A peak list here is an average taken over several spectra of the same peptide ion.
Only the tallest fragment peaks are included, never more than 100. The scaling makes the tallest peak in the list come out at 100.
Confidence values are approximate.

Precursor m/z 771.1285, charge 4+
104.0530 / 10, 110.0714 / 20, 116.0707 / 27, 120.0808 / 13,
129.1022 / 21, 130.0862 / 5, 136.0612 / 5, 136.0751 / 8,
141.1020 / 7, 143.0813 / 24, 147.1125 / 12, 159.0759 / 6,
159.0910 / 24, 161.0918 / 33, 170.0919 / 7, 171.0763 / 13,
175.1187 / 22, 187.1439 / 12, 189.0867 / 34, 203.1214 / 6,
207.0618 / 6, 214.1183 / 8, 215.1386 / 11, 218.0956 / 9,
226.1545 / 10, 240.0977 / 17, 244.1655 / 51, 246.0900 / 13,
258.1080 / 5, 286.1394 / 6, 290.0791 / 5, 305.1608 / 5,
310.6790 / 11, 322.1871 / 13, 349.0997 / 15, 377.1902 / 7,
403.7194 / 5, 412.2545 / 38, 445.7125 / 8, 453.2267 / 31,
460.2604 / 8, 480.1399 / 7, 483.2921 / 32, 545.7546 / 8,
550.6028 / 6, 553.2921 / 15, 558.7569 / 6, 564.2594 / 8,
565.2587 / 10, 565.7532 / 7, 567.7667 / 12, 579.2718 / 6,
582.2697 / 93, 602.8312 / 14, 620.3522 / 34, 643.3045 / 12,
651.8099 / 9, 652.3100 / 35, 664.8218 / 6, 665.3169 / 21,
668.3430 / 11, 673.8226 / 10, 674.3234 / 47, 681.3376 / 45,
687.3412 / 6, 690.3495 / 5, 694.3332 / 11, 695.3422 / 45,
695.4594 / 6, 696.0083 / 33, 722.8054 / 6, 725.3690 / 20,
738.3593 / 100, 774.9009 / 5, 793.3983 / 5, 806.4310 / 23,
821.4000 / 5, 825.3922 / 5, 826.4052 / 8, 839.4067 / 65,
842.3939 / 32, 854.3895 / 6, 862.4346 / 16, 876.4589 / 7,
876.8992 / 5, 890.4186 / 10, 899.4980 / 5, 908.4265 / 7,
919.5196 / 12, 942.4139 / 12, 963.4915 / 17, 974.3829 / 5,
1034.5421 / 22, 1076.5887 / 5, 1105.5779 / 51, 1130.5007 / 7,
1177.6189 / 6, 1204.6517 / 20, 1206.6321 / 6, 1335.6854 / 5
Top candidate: EEYPQSAAIDLRC(cam)VNMVADLWHAPAPK
ID confidence: 0.99
Other candidates: -
Elemental formula: C136H209N37O41S2
Annotation: y1 = 147.11, y2 = 244.17, y4 = 412.25, y5 = 483.29, y6 = 620.35, y6++ = 310.68, y7 = 806.43, y7++ = 403.72, y8 = 919.52, y8++ = 460.26, y9 = 1034.54, y10 = 1105.58, y10++ = 553.29, y11 = 1204.65, y11++ = 602.83, y12 = 1335.69, y12++ = 668.34, y13++ = 725.37, y14++ = 774.90, b12++ = 687.34, y1-H2O = 129.10, y1-NH3 = 130.09, y2-H2O = 226.15, internal-VAD = 286.14, internal-HAPA = 377.19, imm M = 104.05, imm H = 110.07, imm Y = 136.08, imm W = 159.09

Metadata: Material from Escherichia coli was analysed. Fragmentation by HCD.